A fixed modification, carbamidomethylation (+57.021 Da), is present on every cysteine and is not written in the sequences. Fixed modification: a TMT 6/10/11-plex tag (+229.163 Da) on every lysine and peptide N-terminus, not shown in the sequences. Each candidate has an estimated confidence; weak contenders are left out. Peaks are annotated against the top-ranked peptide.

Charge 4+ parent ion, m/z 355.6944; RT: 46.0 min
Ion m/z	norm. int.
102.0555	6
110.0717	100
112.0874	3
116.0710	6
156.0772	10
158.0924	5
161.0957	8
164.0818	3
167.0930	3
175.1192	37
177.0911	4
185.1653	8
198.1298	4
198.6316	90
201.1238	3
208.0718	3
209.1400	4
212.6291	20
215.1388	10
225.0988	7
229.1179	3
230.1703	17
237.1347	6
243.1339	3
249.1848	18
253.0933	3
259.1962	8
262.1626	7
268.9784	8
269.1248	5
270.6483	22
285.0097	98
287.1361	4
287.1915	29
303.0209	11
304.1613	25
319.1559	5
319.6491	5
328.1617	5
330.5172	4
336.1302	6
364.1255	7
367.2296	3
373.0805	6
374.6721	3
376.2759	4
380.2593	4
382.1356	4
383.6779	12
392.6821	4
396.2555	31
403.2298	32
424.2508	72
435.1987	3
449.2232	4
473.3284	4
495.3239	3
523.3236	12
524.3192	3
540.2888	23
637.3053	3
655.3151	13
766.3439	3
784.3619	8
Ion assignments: 175.1192 -> y1, 304.1613 -> y2, 403.2298 -> y3, 540.2888 -> y4, 270.6483 -> y4++, 655.3151 -> y5, 328.1617 -> y5++, 784.3619 -> y6, 392.6821 -> y6++, 449.2232 -> y7++, 287.1915 -> b1, 424.2508 -> b2, 212.6291 -> b2++, 523.3236 -> b3, 262.1626 -> b3++, 158.0924 -> y1-NH3, 287.1361 -> y2-NH3, 637.3053 -> y5-H2O, 319.1559 -> y5-H2O++, 319.6491 -> y5-NH3++, 766.3439 -> y6-H2O, 383.6779 -> y6-H2O++, 259.1962 -> a1, 396.2555 -> a2, 495.3239 -> a3, 201.1238 -> internal-VE-CO, 209.1400 -> internal-HV-CO, 215.1388 -> internal-LE-CO, 225.0988 -> internal-N[Deamidated]H-CO, 229.1179 -> internal-VE, 237.1347 -> internal-HV, 243.1339 -> internal-LE, 253.0933 -> internal-N[Deamidated]H, 364.1255 -> internal-EN[Deamidated]H-H2O, 382.1356 -> internal-EN[Deamidated]H, 102.0555 -> imm(E), 110.0717 -> imm(H), 112.0874 -> imm(R-NH3), 230.1703 -> cleaved tag
Hits:
1. GHVLEN[Deamidated]HVER	0.99
Mods: deamidation on N6 | Share of listed intensity explained: 64% | Bonds covered: 9 of 9 | Protein match: Inter-alpha-trypsin inhibitor heavy chain H1 (ITIH1, A0ABI8AD18) | Protein positions: 554-563 | Protein's organism: Felis catus | Precursor neutral mass: 1418.748 Da

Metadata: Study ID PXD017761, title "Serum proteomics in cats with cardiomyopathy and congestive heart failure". Sample species: Felis catus. For digestion, trypsin was used. The instrument used was Q Exactive.